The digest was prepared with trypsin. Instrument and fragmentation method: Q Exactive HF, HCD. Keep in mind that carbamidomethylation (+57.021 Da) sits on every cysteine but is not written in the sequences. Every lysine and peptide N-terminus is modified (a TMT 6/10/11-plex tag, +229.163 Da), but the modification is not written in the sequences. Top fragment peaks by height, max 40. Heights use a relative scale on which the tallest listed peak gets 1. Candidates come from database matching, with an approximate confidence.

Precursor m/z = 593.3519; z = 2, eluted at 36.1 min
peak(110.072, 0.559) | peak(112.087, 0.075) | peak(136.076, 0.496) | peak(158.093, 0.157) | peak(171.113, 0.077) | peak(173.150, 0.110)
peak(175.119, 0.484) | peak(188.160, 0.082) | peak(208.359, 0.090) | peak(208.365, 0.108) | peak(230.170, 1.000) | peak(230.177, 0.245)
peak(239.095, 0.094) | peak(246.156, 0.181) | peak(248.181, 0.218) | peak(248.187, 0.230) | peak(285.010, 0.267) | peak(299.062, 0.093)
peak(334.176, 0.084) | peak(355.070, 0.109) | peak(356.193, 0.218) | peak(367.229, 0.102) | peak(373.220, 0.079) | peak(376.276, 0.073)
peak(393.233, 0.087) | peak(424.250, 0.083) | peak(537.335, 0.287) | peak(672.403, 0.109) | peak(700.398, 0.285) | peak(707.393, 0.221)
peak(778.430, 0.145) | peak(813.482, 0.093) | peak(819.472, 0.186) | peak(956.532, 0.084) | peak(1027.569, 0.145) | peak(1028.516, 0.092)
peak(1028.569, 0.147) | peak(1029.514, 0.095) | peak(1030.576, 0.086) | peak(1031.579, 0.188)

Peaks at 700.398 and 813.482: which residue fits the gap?
The distance between the peaks is 113.084, which fits the residue mass of leucine or isoleucine (L/I), 113.084.

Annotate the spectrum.
175.119 (y1); 373.220 (y3); 819.472 (y7); 367.229 (b1); 424.250 (b2); 537.335 (b3); 700.398 (b4); 813.482 (b5); 158.093 (y1-NH3); 356.193 (y3-NH3); 672.403 (a4); 171.113 (GL internal); 334.176 (GLY internal); 110.072 (imm(H)); 112.087 (imm(R-NH3)); 136.076 (imm(Y)); 230.170 (intact tag)

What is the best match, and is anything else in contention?
HGLYLPTR - 0.99

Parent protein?
Fatty acid synthase (FASN, P49327), residues 1044 to 1051.

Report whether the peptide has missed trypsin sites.
No site was missed.